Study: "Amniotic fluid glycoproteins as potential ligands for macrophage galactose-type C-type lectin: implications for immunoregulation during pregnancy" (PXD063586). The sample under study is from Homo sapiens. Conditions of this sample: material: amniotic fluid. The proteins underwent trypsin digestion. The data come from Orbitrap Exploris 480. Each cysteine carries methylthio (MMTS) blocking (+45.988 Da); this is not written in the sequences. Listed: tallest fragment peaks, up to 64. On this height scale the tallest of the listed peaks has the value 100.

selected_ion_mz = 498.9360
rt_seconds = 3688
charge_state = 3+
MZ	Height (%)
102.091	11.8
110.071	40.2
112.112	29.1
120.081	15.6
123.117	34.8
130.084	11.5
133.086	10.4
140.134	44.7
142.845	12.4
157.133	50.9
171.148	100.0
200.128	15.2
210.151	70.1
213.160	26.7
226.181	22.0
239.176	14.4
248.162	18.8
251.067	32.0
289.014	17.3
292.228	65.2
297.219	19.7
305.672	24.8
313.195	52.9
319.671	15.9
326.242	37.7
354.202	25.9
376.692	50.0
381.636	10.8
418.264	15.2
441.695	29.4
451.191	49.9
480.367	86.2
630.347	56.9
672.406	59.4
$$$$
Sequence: [+26.0157]-VLDFHNLPDGITK
Match confidence: very likely, 85%
Close rivals: nothing close
PTMs: an acetaldehyde adduct on the N-terminus
Calculated monoisotopic mass: 1493.7878 Da
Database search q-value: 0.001
Protein match: Collagen alpha-1(V) chain (COL5A1, P20908)
Species: Homo sapiens
Stretches of unproven order: V1-L2, F4-H5, P8-D9, G10-I11, T12-K13
Fragment assignments: {"630.347": "y6+", "376.692": "b6++", "110.071": "imm(H)", "354.202": "b3+", "248.162": "y2+", "319.671": "b5++", "120.081": "imm(F)", "418.264": "y4+", "239.176": "b2+"}